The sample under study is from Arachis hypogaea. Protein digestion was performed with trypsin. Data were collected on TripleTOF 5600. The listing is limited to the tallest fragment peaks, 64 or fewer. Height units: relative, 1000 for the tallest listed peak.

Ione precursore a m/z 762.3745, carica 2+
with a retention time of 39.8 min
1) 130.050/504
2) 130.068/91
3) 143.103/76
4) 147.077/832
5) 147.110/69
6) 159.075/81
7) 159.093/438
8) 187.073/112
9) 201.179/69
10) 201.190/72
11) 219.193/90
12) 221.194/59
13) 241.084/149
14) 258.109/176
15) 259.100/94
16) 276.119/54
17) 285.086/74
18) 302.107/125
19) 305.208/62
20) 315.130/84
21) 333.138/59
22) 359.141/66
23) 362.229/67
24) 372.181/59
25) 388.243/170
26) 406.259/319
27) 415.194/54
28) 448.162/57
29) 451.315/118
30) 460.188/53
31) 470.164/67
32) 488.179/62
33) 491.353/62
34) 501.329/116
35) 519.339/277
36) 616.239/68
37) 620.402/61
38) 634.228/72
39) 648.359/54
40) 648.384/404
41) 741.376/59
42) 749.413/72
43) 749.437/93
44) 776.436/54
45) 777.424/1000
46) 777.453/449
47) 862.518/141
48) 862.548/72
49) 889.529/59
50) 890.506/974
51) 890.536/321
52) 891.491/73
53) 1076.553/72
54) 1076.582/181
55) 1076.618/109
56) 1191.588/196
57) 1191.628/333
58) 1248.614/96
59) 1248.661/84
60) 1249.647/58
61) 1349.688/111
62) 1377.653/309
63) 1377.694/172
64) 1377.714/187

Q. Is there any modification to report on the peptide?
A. Yes. What should be reported: an iTRAQ 8-plex tag on the N-terminus.

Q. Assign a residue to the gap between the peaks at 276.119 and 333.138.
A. Spacing 57.019 -> glycine (G), residue mass 57.021.

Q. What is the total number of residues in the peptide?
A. The peptide is 10 residues long.

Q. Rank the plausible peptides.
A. [+304.2054]-TIEELWDGEQ
Posterior probability: 0.99

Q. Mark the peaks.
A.
777.424	b4
890.506	b5
147.077	y1
130.050	y1-17
159.093	immonium W
648.384	b3
1191.628	b7
406.259	b1
519.339	b2
1076.582	b6
258.109	y2-18
1377.694	b9
862.518	a5
501.329	b2-18
1349.688	a9
315.130	y3-18
1248.661	b8
616.239	y5-18
491.353	a2
620.402	a3
333.138	y3
448.162	y4
276.119	y2
415.194	int(LWD)

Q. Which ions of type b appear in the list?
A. b1, b2, b3, b4, b5, b6, b7, b8 and b9.